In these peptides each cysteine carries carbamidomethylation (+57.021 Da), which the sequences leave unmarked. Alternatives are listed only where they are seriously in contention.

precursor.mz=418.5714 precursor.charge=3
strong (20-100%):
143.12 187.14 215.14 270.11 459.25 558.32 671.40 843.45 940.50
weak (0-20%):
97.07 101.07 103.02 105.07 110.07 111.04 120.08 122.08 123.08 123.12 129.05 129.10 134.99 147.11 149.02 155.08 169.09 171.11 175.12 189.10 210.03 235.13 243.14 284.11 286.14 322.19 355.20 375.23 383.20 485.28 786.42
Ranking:
- TLVPGDLVHFR 99%
PTMs: none | Elemental formula: C58H92N16O15 | Theoretical neutral mass: 1252.6928 Da | Error: -0.3 ppm | Share of listed intensity explained: 69% | Backbone bonds with an ion: 9 of 10 | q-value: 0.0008 | Measured neutral mass: 1252.692 Da | Termini: one end was not made by the enzyme | Residues the ladder does not order: T1-L2
Fragment annotation: [(175.12, "y1 +R"), (322.19, "y2 +F"), (459.25, "y3 +H"), (558.32, "y4 +V"), (671.40, "y5 +L"), (786.42, "y6 +D"), (843.45, "y7 +G"), (940.50, "y8 +P"), (215.14, "b2 +TL"), (187.14, "a2"), (155.08, "PG internal"), (270.11, "PGD internal"), (286.14, "GDL internal"), (110.07, "imm. H"), (120.08, "imm. F")]

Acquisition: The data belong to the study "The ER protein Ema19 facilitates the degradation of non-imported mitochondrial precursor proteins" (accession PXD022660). The study's record names Chlamydomonas reinhardtii and Saccharomyces cerevisiae. Yeast grown in full glucose medium, glass-bead lysis, GFP-Trap pull-down, on-bead trypsin digest, C18 stage tips; 30 cm C18 column, 90 min gradient, Q Exactive HF, data-dependent top15 HCD. The sample: material: cell lysate; medium: full medium with 2% glucose; extract: GFP-Trap co-immunoprecipitation, on-bead tryptic digest. The peptides come from proteins digested with trypsin. Acquisition instrument: Q Exactive HF. These are deconvoluted peaks, so an ion of higher charge, the precursor included, can appear at its 1+ m/z.